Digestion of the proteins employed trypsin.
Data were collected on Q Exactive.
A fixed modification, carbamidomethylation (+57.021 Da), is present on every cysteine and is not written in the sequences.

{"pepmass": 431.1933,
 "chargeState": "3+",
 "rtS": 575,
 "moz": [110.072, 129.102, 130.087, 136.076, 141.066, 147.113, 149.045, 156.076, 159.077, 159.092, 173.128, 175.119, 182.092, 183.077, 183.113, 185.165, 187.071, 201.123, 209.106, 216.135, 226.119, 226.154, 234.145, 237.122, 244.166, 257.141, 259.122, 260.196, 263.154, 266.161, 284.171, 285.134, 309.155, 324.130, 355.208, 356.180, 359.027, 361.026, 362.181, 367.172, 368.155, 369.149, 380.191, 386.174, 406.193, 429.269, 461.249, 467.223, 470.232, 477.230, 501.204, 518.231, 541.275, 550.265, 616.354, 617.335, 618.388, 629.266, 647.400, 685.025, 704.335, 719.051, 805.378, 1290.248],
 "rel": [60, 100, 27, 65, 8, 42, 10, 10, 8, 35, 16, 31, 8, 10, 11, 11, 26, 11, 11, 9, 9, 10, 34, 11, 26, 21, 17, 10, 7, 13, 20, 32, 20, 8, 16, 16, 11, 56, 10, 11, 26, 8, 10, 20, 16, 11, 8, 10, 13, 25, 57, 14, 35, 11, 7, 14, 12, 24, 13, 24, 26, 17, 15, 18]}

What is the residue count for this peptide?
Residues: 11.

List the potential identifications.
{"RNDDQWAGDSK": "99%"}

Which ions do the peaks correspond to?
147.113 = y1 +K, 234.145 = y2 +S, 406.193 = y4 +GD, 477.230 = y5 +A, 386.174 = b3 +RND, 501.204 = b4 +D, 629.266 = b5 +Q, 129.102 = y1-18, 130.087 = y1-17, 216.135 = y2-18, 369.149 = b3-17, 159.092 = imm(W)
Probably co-isolated: QAGEVTYADAHK (3+, m/z 430.54): 284.171 = y2, 355.208 = y3, 470.232 = y4, 541.275 = y5, 704.335 = y6, 805.378 = y7